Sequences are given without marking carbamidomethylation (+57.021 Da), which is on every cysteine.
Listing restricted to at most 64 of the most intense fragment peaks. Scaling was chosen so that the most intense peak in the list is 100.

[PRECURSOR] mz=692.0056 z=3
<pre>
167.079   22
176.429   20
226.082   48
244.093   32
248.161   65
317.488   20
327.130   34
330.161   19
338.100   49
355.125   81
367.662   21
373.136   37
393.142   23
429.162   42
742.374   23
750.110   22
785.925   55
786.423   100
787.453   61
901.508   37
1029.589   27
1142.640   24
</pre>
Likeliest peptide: ENEMPSEDLKNPSELITK (0.90)
Elemental formula: C87H144N22O34S | Calculated mass: 2072.9936 Da | Error: +0.7 ppm | Cleavages seen: 7 of 17
Labelled peaks:
b2-H2O: 226.08
b2: 244.09
y2: 248.16
b3-H2O: 355.13
b3: 373.14
internal PSED: 429.16
y14(2+): 785.93
y14(2+)+i: 786.42
y7: 787.45
y8: 901.51
y9: 1029.59

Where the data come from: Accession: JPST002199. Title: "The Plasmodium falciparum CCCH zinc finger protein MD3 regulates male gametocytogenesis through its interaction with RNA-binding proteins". Experimental condition: organism: Plasmodium falciparum. For digestion, trypsin was used. MS2 fragmentation method: HCD.